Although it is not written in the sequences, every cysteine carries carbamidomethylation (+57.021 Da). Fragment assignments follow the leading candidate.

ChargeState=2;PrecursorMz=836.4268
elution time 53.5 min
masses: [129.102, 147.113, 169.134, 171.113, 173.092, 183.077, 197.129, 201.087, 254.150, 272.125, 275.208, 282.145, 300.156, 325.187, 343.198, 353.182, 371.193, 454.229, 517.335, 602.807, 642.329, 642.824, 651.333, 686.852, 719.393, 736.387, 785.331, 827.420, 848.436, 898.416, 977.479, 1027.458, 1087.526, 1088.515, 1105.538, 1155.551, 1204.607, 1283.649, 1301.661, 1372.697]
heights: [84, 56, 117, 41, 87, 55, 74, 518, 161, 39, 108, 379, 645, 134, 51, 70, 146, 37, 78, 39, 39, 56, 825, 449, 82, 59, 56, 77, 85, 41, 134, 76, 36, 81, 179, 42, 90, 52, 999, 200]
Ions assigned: 147.11 -> y1 +K, 275.21 -> y2 +K, 517.34 -> y4 +LE, 719.39 -> y6 +SD, 848.44 -> y7 +E, 977.48 -> y8 +E, 1105.54 -> y9 +Q, 1204.61 -> y10 +V, 602.81 -> y10++, 1301.66 -> y11 +P, 651.33 -> y11++, 1372.70 -> y12 +A, 686.85 -> y12++, 736.39 -> y13++ +V, 201.09 -> b2 +EA, 300.16 -> b3 +V, 371.19 -> b4 +A, 129.10 -> y1-H2O, 1087.53 -> y9-H2O, 1088.52 -> y9-NH3, 1283.65 -> y11-H2O, 642.33 -> y11-H2O++, 642.82 -> y11-NH3++, 183.08 -> b2-H2O, 282.15 -> b3-H2O, 353.18 -> b4-H2O, 173.09 -> a2, 343.20 -> a4, 827.42 -> precursor-H2O++, 169.13 -> int(PV-CO), 171.11 -> int(AV), 197.13 -> int(PV), 325.19 -> int(PVQ), 454.23 -> int(PVQE)
Peptide: EAVAPVQEESDLEKK
Certainty: near certain
Next best: none close
Modified residues: none; Monoisotopic mass: 1670.8363 Da; Explained intensity: 94%

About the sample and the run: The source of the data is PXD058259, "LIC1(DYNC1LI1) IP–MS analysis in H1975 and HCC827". The specimen is from Homo sapiens. Recorded for this sample: strain: NCI-H1975; material: cell lysate immunoprecipitate; extract: anti-V5 immunoprecipitation, in-gel digest. The enzyme used for digestion was trypsin. Tandem mass spectra were obtained by HCD.